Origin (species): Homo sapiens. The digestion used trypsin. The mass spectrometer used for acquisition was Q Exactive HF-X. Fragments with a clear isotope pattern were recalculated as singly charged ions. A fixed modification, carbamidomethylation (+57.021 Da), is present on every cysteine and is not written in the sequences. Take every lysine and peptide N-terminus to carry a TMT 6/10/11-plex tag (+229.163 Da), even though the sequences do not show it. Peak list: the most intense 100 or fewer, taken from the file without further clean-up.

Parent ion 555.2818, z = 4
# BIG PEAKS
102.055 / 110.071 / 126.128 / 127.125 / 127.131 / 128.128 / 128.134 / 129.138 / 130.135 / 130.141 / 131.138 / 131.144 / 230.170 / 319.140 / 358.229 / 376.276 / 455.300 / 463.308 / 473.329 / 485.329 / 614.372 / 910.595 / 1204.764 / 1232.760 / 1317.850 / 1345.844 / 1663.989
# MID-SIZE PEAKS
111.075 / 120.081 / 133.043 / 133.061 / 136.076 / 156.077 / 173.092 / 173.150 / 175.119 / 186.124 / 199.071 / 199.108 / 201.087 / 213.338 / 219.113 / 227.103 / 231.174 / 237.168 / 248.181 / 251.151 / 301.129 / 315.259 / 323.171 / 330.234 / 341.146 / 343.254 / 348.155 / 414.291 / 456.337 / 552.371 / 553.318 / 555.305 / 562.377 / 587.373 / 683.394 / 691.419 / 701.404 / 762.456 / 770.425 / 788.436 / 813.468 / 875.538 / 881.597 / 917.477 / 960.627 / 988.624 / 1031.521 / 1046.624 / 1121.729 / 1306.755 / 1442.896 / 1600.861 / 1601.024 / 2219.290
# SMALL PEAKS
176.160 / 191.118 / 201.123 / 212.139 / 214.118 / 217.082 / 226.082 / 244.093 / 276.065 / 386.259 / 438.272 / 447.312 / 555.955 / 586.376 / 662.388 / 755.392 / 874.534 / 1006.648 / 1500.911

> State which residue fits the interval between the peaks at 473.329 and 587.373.
The two peaks differ by 114.044; this matches asparagine (N), residue mass 114.043.

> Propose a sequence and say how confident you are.
IAAESSENVDCPENPK
P(correct): 99%

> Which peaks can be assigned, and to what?
102.055 -> immonium E; 126.128 -> reporter; 127.125 -> reporter; 127.131 -> reporter; 128.128 -> reporter; 128.134 -> reporter; 129.138 -> reporter; 130.135 -> reporter; 130.141 -> reporter; 131.138 -> reporter; 131.144 -> reporter; 133.043 -> immonium C(cam); 230.170 -> intact tag; 231.174 -> intact tag+i; 237.168 -> y2^2; 315.259 -> a1; 341.146 -> internal PEN; 343.254 -> b1; 376.276 -> y1; 414.291 -> b2; 473.329 -> y2; 485.329 -> b3; 586.376 -> a4; 587.373 -> y3; 614.372 -> b4; 683.394 -> b5-H2O; 701.404 -> b5; 770.425 -> b6-H2O; 788.436 -> b6; 813.468 -> y5; 917.477 -> b7; 1031.521 -> b8

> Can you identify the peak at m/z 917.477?
That peak, m/z 917.477, is b7: the first 7 residues (IAAESSE), charge 1+.

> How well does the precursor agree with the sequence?
The deviation from the calculated m/z of 555.2820 is -0.4 ppm.